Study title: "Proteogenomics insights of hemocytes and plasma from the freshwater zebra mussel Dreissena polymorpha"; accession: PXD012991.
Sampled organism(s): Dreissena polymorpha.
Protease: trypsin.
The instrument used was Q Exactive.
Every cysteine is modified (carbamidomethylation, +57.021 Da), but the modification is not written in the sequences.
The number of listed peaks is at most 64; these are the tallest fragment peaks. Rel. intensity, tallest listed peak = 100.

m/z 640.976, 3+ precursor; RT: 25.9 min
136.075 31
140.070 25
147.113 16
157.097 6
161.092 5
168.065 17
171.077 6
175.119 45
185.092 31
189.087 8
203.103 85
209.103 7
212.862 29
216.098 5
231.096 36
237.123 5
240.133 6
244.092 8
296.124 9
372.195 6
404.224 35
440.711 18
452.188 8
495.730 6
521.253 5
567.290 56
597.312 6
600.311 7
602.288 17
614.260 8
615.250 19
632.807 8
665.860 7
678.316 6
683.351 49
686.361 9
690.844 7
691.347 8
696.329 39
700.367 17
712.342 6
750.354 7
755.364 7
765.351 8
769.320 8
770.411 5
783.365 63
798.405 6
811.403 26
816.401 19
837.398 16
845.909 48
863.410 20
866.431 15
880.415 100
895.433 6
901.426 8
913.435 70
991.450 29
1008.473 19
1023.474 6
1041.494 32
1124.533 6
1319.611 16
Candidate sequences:
1. TETNRPVDQPSEYSAAR (75%)
Fragment matches: y1 = 175.119, y4 = 404.224, y5 = 567.290, y6 = 696.329, y7 = 783.365, y8 = 880.415, y8^2+ = 440.711, y9 = 1008.473, y12 = 1319.611, y15^2+ = 845.909, b2 = 231.096, b5 = 602.288, b7 = 798.405, b8 = 913.435, b9 = 1041.494, b9^2+ = 521.253, y6-18 = 678.316, y7-18 = 765.351, y9-17 = 991.450, y9-18^2+ = 495.730, y15-17^2+ = 837.398, y16-18^2+ = 901.426, b8-18 = 895.433, b9-18 = 1023.474, a2 = 203.103, a7 = 770.411, internal PS-28 = 157.097, internal PS = 185.092, internal TN = 216.098, internal DQ = 244.092, internal TNR = 372.195, immonium Y = 136.075